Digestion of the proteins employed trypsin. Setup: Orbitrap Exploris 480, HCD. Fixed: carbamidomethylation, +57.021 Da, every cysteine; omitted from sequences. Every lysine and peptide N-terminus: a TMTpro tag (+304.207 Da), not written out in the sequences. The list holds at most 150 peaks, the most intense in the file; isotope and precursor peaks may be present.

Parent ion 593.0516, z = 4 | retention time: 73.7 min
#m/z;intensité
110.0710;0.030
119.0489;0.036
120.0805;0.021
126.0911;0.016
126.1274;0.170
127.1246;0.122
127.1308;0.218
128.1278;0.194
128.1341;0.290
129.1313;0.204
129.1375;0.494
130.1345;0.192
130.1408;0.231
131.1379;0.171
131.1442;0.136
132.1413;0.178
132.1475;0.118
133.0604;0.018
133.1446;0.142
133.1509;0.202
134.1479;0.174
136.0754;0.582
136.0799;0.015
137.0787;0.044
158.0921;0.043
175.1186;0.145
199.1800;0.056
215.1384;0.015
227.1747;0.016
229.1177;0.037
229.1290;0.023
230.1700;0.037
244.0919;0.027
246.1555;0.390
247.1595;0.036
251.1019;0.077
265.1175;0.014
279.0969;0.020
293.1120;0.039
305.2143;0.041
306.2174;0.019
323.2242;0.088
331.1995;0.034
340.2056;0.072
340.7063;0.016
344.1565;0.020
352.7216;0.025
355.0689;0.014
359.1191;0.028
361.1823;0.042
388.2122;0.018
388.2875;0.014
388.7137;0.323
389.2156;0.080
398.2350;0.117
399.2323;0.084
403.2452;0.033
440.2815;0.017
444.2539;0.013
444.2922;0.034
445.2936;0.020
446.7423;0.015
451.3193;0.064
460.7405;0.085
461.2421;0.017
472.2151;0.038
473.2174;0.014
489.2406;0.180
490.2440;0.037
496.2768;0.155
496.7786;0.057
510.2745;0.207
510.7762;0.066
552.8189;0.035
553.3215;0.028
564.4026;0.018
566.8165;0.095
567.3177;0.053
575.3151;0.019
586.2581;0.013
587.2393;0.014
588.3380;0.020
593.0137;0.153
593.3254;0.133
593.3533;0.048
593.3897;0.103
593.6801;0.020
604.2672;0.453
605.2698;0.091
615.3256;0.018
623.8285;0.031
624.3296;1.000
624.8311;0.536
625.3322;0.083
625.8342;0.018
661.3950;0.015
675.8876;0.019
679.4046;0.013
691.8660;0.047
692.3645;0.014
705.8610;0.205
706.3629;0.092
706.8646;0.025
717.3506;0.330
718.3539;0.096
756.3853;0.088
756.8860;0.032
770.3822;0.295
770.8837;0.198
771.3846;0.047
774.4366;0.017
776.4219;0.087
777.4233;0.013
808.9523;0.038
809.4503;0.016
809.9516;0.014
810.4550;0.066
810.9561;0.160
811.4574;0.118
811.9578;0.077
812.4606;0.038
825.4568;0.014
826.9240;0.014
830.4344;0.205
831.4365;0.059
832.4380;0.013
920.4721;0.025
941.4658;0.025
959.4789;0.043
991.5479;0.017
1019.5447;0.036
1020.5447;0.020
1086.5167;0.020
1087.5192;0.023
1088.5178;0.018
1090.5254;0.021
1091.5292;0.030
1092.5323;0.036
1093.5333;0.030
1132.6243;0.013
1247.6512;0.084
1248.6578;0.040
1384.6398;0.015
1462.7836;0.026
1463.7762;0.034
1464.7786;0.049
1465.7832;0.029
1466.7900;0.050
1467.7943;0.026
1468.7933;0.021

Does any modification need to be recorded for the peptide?
No reportable modification.

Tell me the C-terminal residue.
Arginine [R].

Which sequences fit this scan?
- RAEDGSVIDYELIDQDAR: 0.99

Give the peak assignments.
- reporter ion, 126.1274
- reporter ion, 127.1246
- reporter ion, 127.1308
- reporter ion, 128.1278
- reporter ion, 128.1341
- reporter ion, 129.1313
- reporter ion, 129.1375
- reporter ion, 130.1345
- reporter ion, 130.1408
- reporter ion, 131.1379
- reporter ion, 131.1442
- reporter ion, 132.1413
- reporter ion, 132.1475
- reporter ion, 133.1446
- reporter ion, 133.1509
- reporter ion, 134.1479
- immonium Y, 136.0754
- immonium Y isotope, 137.0787
- y1-NH3, 158.0921
- y1, 175.1186
- internal LI-CO, 199.1800
- internal LI, 227.1747
- internal ID, 229.1177
- y2-NH3, 229.1290
- internal DQ, 244.0919
- y2, 246.1555
- y2 isotope, 247.1595
- internal DY-CO, 251.1019
- internal YE-CO, 265.1175
- internal DY, 279.0969
- internal YE, 293.1120
- tag ion, 305.2143
- tag ion isotope, 306.2174
- b3 2+, 331.1995
- y3-NH3, 344.1565
- internal DQD, 359.1191
- y3, 361.1823
- b4 2+, 388.7137
- b4 2+ isotope, 389.2156
- b6 2+, 460.7405
- b6 2+ isotope, 461.2421
- y4-NH3, 472.2151
- y4-NH3 isotope, 473.2174
- y4, 489.2406
- y4 isotope, 490.2440
- b7 2+, 510.2745
- b7 2+ isotope, 510.7762
- b8 2+, 566.8165
- b8 2+ isotope, 567.3177
- y5-H2O, 586.2581
- y5-NH3, 587.2393
- y5, 604.2672
- y5 isotope, 605.2698
- b9-H2O 2+, 615.3256
- b9 2+, 624.3296
- b9 2+ isotope, 624.8311
- b9 2+ 2nd isotope, 625.3322
- b9 2+ 3rd isotope, 625.8342
- b3, 661.3950
- b10 2+, 705.8610
- b10 2+ isotope, 706.3629
- b10 2+ 2nd isotope, 706.8646
- y6, 717.3506
- y6 isotope, 718.3539
- b11 2+, 770.3822
- b11 2+ isotope, 770.8837
- b11 2+ 2nd isotope, 771.3846
- b4, 776.4219
- b4 isotope, 777.4233
- b12 2+, 826.9240
- y7, 830.4344
- y7 isotope, 831.4365
- y7 2nd isotope, 832.4380
- b6, 920.4721
- y8-H2O, 941.4658
- y8, 959.4789
- a7, 991.5479
- b7, 1019.5447
- b7 isotope, 1020.5447
- b8, 1132.6243
- b9, 1247.6512
- b9 isotope, 1248.6578

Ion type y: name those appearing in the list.
y1, y2, y3, y4, y5, y6, y7 and y8.

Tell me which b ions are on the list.
b3, b4, b6, b7, b8, b9, b10, b11 and b12.

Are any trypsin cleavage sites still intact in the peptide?
1 found, after R1.